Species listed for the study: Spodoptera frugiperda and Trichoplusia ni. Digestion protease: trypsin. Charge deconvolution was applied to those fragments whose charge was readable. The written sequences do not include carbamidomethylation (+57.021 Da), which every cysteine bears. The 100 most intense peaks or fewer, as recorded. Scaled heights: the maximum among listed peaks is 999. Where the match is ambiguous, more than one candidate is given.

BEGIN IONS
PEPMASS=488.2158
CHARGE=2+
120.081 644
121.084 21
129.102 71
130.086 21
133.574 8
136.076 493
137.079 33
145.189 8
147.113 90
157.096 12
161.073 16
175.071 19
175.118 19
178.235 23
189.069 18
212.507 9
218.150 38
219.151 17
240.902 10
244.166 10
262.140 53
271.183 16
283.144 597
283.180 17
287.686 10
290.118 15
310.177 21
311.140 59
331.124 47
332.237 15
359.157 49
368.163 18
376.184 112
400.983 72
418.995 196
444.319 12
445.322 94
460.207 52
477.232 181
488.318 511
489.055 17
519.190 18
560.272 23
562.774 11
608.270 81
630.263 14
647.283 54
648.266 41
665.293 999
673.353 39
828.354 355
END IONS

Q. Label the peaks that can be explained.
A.
Imm-F 120.081
Imm-F 13C 121.084
y1-H2O 129.102
y1-NH3 130.086
Imm-Y 136.076
Imm-Y 13C 137.079
y1 147.113
GM-CO internal 161.073
GM internal 189.069
y2 262.140
a2 283.144
GMT internal 290.118
b2 311.140
TND internal 331.124
y3-NH3 359.157
b3 368.163
y3 376.184
y4-NH3 460.207
y4 477.232
y5 608.270
y6-H2O 647.283
y6-NH3 648.266
y6 665.293
y7 828.354

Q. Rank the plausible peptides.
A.
1. FYGMTNDK | 99%

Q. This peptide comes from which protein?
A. PiRNA biogenesis protein EXD1 (LOC118263290, A0A9R0EA75, Spodoptera frugiperda), residues 25 to 32; it is shared, with other genes numbering 2.

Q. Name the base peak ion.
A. The peak at m/z 665.293 is the ion y6, which here means the last 6 residues (GMTNDK), charge 1+.

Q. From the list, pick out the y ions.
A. y1, y2, y3, y4, y5, y6 and y7.

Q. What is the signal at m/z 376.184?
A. m/z 376.184 is y3: the last 3 residues (NDK), charge 1+.